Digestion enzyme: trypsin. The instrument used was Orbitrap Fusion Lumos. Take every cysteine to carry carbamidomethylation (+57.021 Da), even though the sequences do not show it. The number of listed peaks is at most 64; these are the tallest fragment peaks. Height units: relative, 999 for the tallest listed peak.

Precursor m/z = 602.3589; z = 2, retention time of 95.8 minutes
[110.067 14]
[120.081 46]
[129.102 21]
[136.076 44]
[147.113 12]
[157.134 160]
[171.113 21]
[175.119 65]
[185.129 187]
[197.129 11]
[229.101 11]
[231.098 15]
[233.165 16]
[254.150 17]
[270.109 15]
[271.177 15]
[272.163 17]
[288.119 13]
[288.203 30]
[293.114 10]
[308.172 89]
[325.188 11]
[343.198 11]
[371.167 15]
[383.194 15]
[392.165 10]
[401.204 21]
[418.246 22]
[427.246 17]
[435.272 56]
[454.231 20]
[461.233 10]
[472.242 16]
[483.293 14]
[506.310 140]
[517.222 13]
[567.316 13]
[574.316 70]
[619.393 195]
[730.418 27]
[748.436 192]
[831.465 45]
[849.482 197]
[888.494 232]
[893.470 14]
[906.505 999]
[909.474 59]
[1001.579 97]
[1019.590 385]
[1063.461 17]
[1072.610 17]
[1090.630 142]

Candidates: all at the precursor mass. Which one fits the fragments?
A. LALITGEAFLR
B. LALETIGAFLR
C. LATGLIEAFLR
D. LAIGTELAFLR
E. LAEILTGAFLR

D, that is, LAIGTELAFLR. Tally of matched b and y ions: 8 for A, 8 for B, 9 for C, 11 for D and 7 for E.

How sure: very high
Annotation: [(175.12, "y1"), (288.20, "y2"), (435.27, "y3"), (506.31, "y4"), (619.39, "y5"), (748.44, "y6"), (849.48, "y7"), (906.51, "y8"), (1019.59, "y9"), (1090.63, "y10"), (185.13, "b2"), (271.18, "y2-NH3"), (418.25, "y3-NH3"), (888.49, "y8-H2O"), (1001.58, "y9-H2O"), (1072.61, "y10-H2O"), (567.32, "b6-H2O"), (157.13, "a2"), (171.11, "int IG"), (231.10, "int TE"), (254.15, "int IGT-H2O"), (270.11, "int GTE-H2O"), (272.16, "int IGT"), (288.12, "int GTE"), (343.20, "int AIGT"), (401.20, "int IGTE"), (120.08, "imm. F")]